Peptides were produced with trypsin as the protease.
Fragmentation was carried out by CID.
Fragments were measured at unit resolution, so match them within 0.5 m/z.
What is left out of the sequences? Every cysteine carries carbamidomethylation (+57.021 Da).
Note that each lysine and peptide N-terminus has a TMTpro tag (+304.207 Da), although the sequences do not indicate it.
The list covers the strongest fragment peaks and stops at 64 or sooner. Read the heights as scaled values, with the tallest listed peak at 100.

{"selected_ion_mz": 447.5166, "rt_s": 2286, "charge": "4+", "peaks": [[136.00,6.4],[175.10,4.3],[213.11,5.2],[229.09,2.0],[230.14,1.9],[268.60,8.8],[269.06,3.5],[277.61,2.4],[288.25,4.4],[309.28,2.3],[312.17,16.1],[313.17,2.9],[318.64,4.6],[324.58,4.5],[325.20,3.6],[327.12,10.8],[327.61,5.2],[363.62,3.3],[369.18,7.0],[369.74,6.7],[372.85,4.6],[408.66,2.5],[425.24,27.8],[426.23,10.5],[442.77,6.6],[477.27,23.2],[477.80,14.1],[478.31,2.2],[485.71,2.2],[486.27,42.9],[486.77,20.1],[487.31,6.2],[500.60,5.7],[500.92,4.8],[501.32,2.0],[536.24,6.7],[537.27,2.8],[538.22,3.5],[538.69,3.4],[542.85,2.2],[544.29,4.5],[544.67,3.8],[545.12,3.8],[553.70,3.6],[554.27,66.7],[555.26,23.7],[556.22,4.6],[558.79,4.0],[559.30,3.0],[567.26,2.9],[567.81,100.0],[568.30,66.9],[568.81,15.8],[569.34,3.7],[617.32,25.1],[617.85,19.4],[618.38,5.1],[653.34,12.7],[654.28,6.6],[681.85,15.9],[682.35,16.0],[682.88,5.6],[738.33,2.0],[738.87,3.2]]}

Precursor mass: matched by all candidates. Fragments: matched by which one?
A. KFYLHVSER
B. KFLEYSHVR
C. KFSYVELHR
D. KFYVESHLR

Answer: C

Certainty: 0.99
Matched peaks: b4++ 567.81, y4+ 554.27, b3++ 486.27, y3+ 425.24, b5++ 617.32, y4+ iso1 555.26, y2+ 312.17, b6++ 682.35, y5+ 653.34, y5++ 327.12, y3+ iso1 426.23, y4-H2O++ 268.60, y5+ iso1 654.28, Imm-Y 136.00, y1+ 175.10